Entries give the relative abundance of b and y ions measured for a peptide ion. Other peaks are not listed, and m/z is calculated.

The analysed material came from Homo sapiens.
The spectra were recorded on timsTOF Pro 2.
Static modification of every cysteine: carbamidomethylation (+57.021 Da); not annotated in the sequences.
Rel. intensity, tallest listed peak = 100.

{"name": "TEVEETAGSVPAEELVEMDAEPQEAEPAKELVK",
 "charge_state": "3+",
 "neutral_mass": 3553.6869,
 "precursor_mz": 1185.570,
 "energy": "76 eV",
 "m_z": [231.098, 330.166, 359.265, 459.209, 488.308, 557.311, 588.251, 616.403, 669.867, 689.299, 760.336, 784.493, 817.357, 904.389, 913.535, 984.572, 1003.458, 1276.625, 1326.160, 1338.726, 1369.676, 1398.186, 1433.705, 1484.229, 1538.806, 1653.833, 1913.916],
 "h": [100, 50, 27, 30, 28, 38, 27, 22, 26, 31, 6, 36, 20, 27, 20, 30, 5, 29, 26, 23, 40, 58, 29, 37, 21, 40, 34],
 "ann": ["b2", "b3", "y3", "b4", "y4", "y10²⁺", "b5", "y5", "y12²⁺", "b6", "b7", "y7", "b8", "b9", "y8", "y9", "b10", "y23²⁺", "y24²⁺", "y12", "y25²⁺", "y26²⁺", "y27²⁺", "y28²⁺", "y14", "y15", "y17"]}

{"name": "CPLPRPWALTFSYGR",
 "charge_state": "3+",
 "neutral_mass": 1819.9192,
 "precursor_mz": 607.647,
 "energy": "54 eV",
 "m_z": [232.140, 258.091, 371.175, 395.204, 482.236, 629.304, 677.357, 725.883, 730.352, 782.425, 795.400, 830.952, 843.436, 907.461, 914.473, 978.498, 1100.552, 1197.605],
 "h": [69, 83, 65, 49, 100, 78, 58, 61, 31, 95, 14, 45, 31, 54, 65, 53, 65, 54],
 "ann": ["y2", "b2", "b3", "y3", "y4", "y5", "y11²⁺", "y12²⁺", "y6", "y13²⁺", "b13²⁺", "y14²⁺", "y7", "b7", "y8", "b8", "y9", "y10"]}

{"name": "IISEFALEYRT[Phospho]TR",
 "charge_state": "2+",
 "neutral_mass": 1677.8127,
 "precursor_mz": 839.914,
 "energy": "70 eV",
 "m_z": [276.167, 457.181, 590.318, 776.345, 903.482, 1018.472, 1222.647, 1236.577, 1365.620, 1504.708, 1565.736],
 "h": [93, 67, 100, 54, 73, 94, 45, 36, 28, 66, 22],
 "ann": ["y2", "y3", "b5", "y5", "b8", "y7", "b10", "y9", "y10", "b12", "y12"]}

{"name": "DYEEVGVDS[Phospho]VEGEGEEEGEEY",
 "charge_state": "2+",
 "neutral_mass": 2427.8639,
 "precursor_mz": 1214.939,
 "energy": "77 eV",
 "m_z": [279.098, 311.124, 408.140, 440.166, 497.188, 537.183, 626.230, 636.251, 693.273, 755.273, 792.341, 884.316, 907.368, 941.337, 1070.380, 1074.366, 1127.401, 1173.435, 1256.444, 1302.477, 1355.512, 1359.499, 1488.541, 1522.510, 1637.537, 1674.605, 1736.606, 1793.627, 1803.648, 1892.696, 1932.691, 1989.712],
 "h": [100, 22, 78, 40, 36, 54, 41, 49, 51, 66, 35, 20, 15, 23, 14, 27, 28, 12, 29, 17, 17, 10, 16, 30, 5, 20, 21, 18, 15, 27, 11, 20],
 "ann": ["b2", "y2", "b3", "y3", "y4", "b4", "y5", "b5", "b6", "y6", "b7", "y7", "b8", "y8", "y9", "b9", "y10", "b10", "y11", "b11", "y12", "b12", "b13", "y13", "y14", "b15", "y15", "y16", "b16", "y17", "b17", "b18"]}

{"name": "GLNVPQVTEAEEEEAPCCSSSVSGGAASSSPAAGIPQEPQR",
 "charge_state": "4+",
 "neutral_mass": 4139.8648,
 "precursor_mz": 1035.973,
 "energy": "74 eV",
 "m_z": [285.156, 303.178, 400.230, 609.336, 708.404, 809.452, 884.435, 977.485, 1009.531, 1224.547, 1273.074, 1308.593, 1525.702, 1596.739],
 "h": [100, 22, 44, 7, 27, 25, 22, 49, 42, 33, 41, 47, 15, 25],
 "ann": ["b3", "y2", "y3", "b6", "b7", "b8", "y19²⁺", "y21²⁺", "b10", "y25²⁺", "y26²⁺", "y27²⁺", "b14", "b15"]}

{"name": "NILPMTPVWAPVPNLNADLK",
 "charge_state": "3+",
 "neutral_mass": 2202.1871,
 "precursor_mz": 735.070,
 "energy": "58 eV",
 "m_z": [228.134, 341.218, 375.224, 394.219, 446.261, 560.304, 670.359, 673.388, 817.949, 866.480, 884.484, 1080.605, 1123.597, 1151.642, 1220.650, 1337.721],
 "h": [45, 81, 56, 55, 70, 21, 43, 26, 65, 9, 56, 100, 58, 39, 9, 8],
 "ann": ["b2", "b3", "y3", "y7²⁺", "y4", "y5", "b6", "y6", "y15²⁺", "b8", "y8", "y10", "b10", "y11", "b11", "y12"]}

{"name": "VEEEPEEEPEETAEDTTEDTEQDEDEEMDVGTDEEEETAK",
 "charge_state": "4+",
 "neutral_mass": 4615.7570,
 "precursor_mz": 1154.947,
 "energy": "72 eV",
 "m_z": [229.118, 319.198, 358.161, 448.240, 487.203, 526.225, 577.283, 584.256, 604.270, 706.325, 713.299, 727.304, 791.825, 835.368, 842.341, 856.346, 913.860, 950.395, 971.384, 1051.443, 1068.437, 1099.924, 1108.464, 1164.445, 1197.479, 1207.532, 1272.482, 1322.559, 1326.522, 1337.004, 1427.570, 1438.051, 1453.600, 1495.565, 1498.607, 1560.086, 1595.605, 1627.649, 1711.685, 1742.676, 1955.755],
 "h": [86, 55, 66, 44, 50, 41, 40, 34, 47, 28, 54, 48, 52, 34, 71, 27, 38, 40, 100, 40, 37, 63, 71, 24, 26, 21, 31, 13, 24, 59, 7, 33, 20, 34, 24, 13, 14, 35, 29, 43, 11],
 "ann": ["b2", "y3", "b3", "y4", "b4", "y9²⁺", "y5", "b5", "y11²⁺", "y6", "b6", "y13²⁺", "y14²⁺", "y7", "b7", "y15²⁺", "y16²⁺", "y8", "b8", "y9", "b9", "y19²⁺", "y10", "y20²⁺", "b10", "y11", "y22²⁺", "y12", "b11", "y23²⁺", "b12", "y25²⁺", "y13", "y26²⁺", "b13", "y27²⁺", "y28²⁺", "b14", "y15", "b15", "y17"]}